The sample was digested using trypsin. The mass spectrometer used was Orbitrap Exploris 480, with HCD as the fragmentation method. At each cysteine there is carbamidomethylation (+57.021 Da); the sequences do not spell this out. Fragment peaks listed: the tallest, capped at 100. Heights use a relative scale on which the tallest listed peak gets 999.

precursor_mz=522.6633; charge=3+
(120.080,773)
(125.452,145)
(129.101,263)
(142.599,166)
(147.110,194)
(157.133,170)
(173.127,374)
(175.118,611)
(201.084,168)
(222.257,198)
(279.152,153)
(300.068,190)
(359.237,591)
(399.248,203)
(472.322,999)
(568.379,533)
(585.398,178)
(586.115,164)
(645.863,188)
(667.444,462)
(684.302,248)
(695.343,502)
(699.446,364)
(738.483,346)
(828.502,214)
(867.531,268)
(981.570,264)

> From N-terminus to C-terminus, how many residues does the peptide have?
Peptide length = 14 residues.

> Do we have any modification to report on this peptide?
None.

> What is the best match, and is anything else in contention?
KQIVVVAENLLALR (99%)

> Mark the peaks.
{"y4": 472.322, "b2-H2O++": 120.080, "y1": 175.118, "y3": 359.237, "b5": 568.379, "b6": 667.444, "y6": 699.446, "b7": 738.483, "b8": 867.531, "b9": 981.570, "y7": 828.502, "y5": 585.398}

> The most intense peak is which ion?
The peak at m/z 472.322 is assigned to y4, which represents the last 4 residues (LALR), charge 1+.

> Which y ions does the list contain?
y1, y3, y4, y5, y6 and y7.